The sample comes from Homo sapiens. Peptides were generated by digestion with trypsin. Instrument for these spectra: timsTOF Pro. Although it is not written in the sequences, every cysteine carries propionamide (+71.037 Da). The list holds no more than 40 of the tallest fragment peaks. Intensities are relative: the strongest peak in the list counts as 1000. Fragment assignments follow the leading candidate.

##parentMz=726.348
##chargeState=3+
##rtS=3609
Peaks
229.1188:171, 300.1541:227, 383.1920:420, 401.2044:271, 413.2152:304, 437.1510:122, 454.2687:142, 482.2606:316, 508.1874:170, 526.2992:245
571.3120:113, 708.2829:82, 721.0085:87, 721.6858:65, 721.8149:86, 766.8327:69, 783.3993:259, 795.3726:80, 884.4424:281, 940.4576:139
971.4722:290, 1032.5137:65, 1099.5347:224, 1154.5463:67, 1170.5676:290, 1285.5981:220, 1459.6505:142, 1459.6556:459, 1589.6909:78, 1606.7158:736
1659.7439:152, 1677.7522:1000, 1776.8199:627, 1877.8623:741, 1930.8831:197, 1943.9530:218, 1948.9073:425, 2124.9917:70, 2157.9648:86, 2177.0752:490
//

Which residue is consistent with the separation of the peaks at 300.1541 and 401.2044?
Peak-to-peak difference 101.0503; matches threonine (T), residue mass 101.0477.

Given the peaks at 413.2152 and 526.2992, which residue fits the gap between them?
gap=113.0840; residue=leucine or isoleucine (L/I); residue mass=113.0841

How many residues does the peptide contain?
Number of residues: 19.

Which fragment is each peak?
y3 (413.22), y4 (526.30), y6 (783.40), y7 (884.44), y8 (971.47), y9 (1099.53), y10 (1170.57), y11 (1285.60), y12 (1459.65), y13 (1606.72), y14 (1677.75), y15 (1776.82), y16 (1877.86), y17 (1948.91), b2 (229.12), b3 (300.15), b4 (401.20), b6 (571.31), y12-NH3++ (721.81), y13-NH3 (1589.69), y14-H2O (1659.74), y17-H2O (1930.88), b4-H2O (383.19), b5-H2O (482.26), int FCD (437.15), int AFCD (508.19)

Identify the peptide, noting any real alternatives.
  DLATVAFCDAQSTQEIHEK, 99%

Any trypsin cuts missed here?
No missed cleavages.

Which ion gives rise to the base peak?
The ion at m/z 1677.7522 is y14, corresponding to the last 14 residues (AFCDAQSTQEIHEK), charge 1+.

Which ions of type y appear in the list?
y3, y4, y6, y7, y8, y9, y10, y11, y12, y13, y14, y15, y16 and y17.